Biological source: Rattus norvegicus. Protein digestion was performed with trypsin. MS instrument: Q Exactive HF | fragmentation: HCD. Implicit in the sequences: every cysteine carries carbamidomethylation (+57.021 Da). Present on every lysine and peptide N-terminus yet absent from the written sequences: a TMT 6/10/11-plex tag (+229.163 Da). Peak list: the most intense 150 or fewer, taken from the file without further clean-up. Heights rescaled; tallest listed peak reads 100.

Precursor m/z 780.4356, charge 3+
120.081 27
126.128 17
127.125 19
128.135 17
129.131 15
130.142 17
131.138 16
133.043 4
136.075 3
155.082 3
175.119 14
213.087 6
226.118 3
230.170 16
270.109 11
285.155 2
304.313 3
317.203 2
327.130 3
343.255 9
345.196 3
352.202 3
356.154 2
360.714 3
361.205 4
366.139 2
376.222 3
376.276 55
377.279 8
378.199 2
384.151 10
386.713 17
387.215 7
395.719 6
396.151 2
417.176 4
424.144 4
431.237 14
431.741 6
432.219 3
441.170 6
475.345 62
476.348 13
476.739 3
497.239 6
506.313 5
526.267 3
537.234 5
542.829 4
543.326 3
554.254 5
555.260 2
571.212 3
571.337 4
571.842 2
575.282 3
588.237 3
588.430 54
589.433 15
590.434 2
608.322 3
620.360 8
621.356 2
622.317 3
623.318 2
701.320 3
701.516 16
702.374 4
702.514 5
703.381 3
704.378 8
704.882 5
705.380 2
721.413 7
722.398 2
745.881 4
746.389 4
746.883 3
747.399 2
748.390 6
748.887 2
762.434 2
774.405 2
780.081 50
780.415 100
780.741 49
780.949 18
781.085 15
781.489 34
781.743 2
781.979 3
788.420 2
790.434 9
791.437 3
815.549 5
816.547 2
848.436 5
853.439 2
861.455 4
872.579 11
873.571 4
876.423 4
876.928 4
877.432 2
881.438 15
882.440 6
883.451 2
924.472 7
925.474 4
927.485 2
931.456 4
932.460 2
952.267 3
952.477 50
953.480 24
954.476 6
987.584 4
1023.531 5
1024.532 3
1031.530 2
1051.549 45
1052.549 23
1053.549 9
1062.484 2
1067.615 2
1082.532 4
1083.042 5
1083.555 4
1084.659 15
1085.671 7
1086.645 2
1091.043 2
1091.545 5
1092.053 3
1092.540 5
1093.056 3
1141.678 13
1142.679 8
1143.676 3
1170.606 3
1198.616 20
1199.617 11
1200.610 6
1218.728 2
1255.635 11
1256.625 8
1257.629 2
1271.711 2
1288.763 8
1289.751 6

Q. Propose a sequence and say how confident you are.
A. LYNTCAVFGPDGNLLVK - very high

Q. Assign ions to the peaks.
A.
| m/z | ion |
|---|---|
| 376.276 | y(1) |
| 475.345 | y(2) |
| 588.430 | y(3) |
| 701.516 | y(4) |
| 815.549 | y(5) |
| 872.579 | y(6) |
| 1084.659 | y(8) |
| 542.829 | y(8)++ |
| 1141.678 | y(9) |
| 571.337 | y(9)++ |
| 343.255 | b(1) |
| 506.313 | b(2) |
| 620.360 | b(3) |
| 721.413 | b(4) |
| 881.438 | b(5) |
| 952.477 | b(6) |
| 1051.549 | b(7) |
| 1198.616 | b(8) |
| 1255.635 | b(9) |
| 1271.711 | y(10)-NH3 |
| 704.378 | b(4)-NH3 |
| 853.439 | a(5) |
| 155.082 | int GP |
| 213.087 | int PD |
| 270.109 | int GPD |
| 285.155 | int GNL |
| 327.130 | int GPDG |
| 384.151 | int PDGN |
| 417.176 | int FGPD |
| 497.239 | int PDGNL |
| 120.081 | imm(F) |
| 133.043 | imm(C(cam)) |
| 136.075 | imm(Y) |
| 230.170 | whole tag |
| 126.128 | reporter |
| 127.125 | reporter |
| 128.135 | reporter |
| 129.131 | reporter |
| 130.142 | reporter |
| 131.138 | reporter |
| 377.279 | y(1) iso1 |
| 476.348 | y(2) iso1 |
| 543.326 | y(8)++ iso1 |
| 571.842 | y(9)++ iso1 |
| 589.433 | y(3) iso1 |
| 590.434 | y(3) iso2 |
| 702.514 | y(4) iso1 |
| 705.380 | b(4)-NH3 iso1 |
| 816.547 | y(5) iso1 |
| 882.440 | b(5) iso1 |
| 883.451 | b(5) iso2 |
| 953.480 | b(6) iso1 |
| 954.476 | b(6) iso2 |
| 1052.549 | b(7) iso1 |
| 1053.549 | b(7) iso2 |
| 1085.671 | y(8) iso1 |
| 1142.679 | y(9) iso1 |
| 1143.676 | y(9) iso2 |
| 1199.617 | b(8) iso1 |
| 1200.610 | b(8) iso2 |

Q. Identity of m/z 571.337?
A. The ion observed at m/z 571.337 is y(9)++. It represents the last 9 residues (GPDGNLLVK), charge 2+.

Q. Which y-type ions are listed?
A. y1, y2, y3, y4, y5, y6, y8 and y9.